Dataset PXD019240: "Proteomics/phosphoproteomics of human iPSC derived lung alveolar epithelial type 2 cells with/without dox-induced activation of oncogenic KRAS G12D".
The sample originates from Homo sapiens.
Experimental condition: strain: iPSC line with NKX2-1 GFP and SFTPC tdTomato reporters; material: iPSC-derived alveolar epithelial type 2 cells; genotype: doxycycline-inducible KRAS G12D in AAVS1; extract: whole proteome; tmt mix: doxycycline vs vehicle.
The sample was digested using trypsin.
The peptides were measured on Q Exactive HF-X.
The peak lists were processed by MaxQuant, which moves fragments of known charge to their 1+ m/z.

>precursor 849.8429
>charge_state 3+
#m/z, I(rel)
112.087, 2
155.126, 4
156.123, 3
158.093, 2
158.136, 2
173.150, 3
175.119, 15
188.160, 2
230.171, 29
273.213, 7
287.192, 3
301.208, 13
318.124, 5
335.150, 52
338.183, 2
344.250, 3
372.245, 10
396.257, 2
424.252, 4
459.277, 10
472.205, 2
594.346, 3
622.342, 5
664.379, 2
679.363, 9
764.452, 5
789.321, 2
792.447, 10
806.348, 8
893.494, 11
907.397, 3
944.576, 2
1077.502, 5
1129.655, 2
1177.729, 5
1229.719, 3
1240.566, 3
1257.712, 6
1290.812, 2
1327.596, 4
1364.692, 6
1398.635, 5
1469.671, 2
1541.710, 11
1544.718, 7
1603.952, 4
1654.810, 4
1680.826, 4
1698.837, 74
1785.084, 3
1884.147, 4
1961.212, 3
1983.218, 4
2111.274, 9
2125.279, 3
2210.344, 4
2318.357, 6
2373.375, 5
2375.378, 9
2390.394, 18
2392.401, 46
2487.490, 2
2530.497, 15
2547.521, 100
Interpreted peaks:
- y1, 175.119
- y2, 338.183
- y5, 664.379
- y8, 1177.729
- y9, 1290.812
- y12, 1603.952
- y13, 1961.212
- b1, 287.192
- b2, 424.252
- b4, 944.576
- b6, 1129.655
- b7, 1257.712
- b10, 1785.084
- b11, 1884.147
- b12, 1983.218
- b13, 2111.274
- b14, 2210.344
- y1-NH3, 158.093
- a2, 396.257
- a7, 1229.719
- precursor, 2547.521
- imm(R-NH3), 112.087
- tag ion, 230.171
Peptide call: [TMT6plex]-GHYK[TMT6plex]GQQIGK[TMT6plex]VVQVYR (probable)
Modified residues: a TMT 6/10/11-plex tag on the N-terminus, a TMT 6/10/11-plex tag on K4 and a TMT 6/10/11-plex tag on K10
Monoisotopic mass: 2546.5054 Da
Intensity explained: 35%
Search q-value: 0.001
Neutral mass: 2546.507 Da
Residues the ladder does not order: G5-Q6, G9-K10